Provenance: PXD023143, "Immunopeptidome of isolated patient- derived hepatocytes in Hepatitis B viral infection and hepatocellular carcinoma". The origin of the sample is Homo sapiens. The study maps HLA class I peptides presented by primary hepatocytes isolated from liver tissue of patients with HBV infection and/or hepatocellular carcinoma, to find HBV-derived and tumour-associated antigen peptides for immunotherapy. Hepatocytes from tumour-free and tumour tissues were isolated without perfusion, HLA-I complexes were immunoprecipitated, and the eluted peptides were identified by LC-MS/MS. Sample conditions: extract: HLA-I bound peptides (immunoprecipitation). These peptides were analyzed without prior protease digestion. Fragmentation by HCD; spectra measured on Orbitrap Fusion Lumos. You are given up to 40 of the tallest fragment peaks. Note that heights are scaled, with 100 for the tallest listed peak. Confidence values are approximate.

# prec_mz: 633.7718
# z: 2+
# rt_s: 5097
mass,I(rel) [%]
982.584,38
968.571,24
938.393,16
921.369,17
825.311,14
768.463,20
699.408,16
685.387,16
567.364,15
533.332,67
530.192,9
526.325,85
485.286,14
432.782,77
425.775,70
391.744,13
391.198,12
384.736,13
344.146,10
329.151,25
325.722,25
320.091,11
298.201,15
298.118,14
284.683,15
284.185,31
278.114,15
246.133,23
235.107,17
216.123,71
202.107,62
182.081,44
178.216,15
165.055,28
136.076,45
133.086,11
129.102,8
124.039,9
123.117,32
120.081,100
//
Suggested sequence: GM[Oxidation]DEVYNLFY 0.90
PTMs: oxidation on M2
Monoisotopic mass: 1265.5274 Da
Matched intensity: 26%
Bonds covered: 4 of 9
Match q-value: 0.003
Taxon: Homo sapiens
Residues the ladder does not order: G1-D3, E4-N7
Labelled peaks:
120.08	imm F
136.08	imm Y
182.08	y(1)
320.09	b(3)
329.15	y(2)
344.15	internal DEV
391.20	internal YNL
530.19	b(5)-H2O
825.31	b(7)
921.37	b(8)-NH3
938.39	b(8)